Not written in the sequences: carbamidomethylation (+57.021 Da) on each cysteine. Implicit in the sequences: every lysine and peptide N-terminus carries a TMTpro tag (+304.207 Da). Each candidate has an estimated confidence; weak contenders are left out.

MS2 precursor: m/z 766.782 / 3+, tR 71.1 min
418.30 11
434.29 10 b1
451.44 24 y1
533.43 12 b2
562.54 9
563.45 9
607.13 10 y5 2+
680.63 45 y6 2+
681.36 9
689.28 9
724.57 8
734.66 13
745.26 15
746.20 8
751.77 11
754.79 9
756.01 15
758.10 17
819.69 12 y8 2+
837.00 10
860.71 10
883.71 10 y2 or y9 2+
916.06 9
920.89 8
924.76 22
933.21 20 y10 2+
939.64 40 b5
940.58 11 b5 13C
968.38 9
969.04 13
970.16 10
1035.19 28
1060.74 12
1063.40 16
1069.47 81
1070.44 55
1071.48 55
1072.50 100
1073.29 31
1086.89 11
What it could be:
- EVQYDFSLEKK (99%)
Formula: C87[13C]21H171N17[15N]6O30 | Protein match: Ubiquitin-associated protein 1 (UBAP1, Q9NZ09) | Taxon: Homo sapiens | Neutral mass: 2297.324 Da | Residues whose order the peaks leave open: Y4-D5, S7-K10

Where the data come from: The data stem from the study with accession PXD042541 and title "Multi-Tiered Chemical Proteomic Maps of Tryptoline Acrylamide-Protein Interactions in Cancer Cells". Sample source (organism): Homo sapiens. Experimental condition: strain: Ramos; material: cells. Protease: trypsin. How were the ions fragmented? By CID. Fragments were measured at unit resolution, so match them within 0.5 m/z.